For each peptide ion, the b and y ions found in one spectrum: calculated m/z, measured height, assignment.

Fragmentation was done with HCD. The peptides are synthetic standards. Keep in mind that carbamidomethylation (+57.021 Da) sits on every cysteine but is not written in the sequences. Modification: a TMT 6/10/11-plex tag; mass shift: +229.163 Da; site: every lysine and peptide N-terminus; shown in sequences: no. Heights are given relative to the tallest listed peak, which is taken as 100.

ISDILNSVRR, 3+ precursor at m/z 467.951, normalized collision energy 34
[175.119, 26] [y1]
[259.164, 4] [y4++]
[316.185, 6] [y5++]
[331.220, 2] [y2]
[343.254, 4] [b1]
[372.727, 7] [y6++]
[429.269, 100] [y7++]
[430.286, 10] [b2]
[486.783, 2] [y8++]
[517.320, 5] [y4]
[530.299, 10] [y9++]
[545.313, 83] [b3]
[631.363, 8] [y5]
[658.397, 35] [b4]
[744.448, 1] [y6]
[771.481, 6] [b5]
[885.524, 1] [b6]

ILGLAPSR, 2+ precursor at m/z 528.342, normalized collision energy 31
[175.119, 46] [y1]
[343.254, 59] [b1]
[359.204, 14] [y3]
[430.241, 8] [y4]
[456.338, 26] [b2]
[513.360, 25] [b3]
[543.325, 8] [y5]
[600.346, 47] [y6]
[626.444, 46] [b4]
[697.481, 100] [b5]
[713.430, 86] [y7]
[881.566, 20] [b7]

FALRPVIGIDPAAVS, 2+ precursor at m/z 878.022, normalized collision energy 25
[205.118, 1] [y2]
[377.239, 2] [b1]
[444.245, 11] [y5]
[448.276, 1] [b2]
[559.272, 1] [y6]
[598.889, 2] [b9++]
[656.403, 100] [b10++]
[704.929, 2] [b11++]
[717.461, 2] [b4]
[740.448, 9] [b12++]
[775.966, 38] [b13++]
[825.501, 56] [b14++]
[1026.666, 1] [b7]
[1196.772, 1] [b9]
[1311.799, 4] [b10]

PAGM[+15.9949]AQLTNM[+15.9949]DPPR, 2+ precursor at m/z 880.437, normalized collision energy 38
[175.119, 19] [y1]
[272.172, 2] [y2]
[369.224, 100] [y3]
[398.260, 5] [b2]
[455.282, 3] [b3]
[801.413, 1] [b6]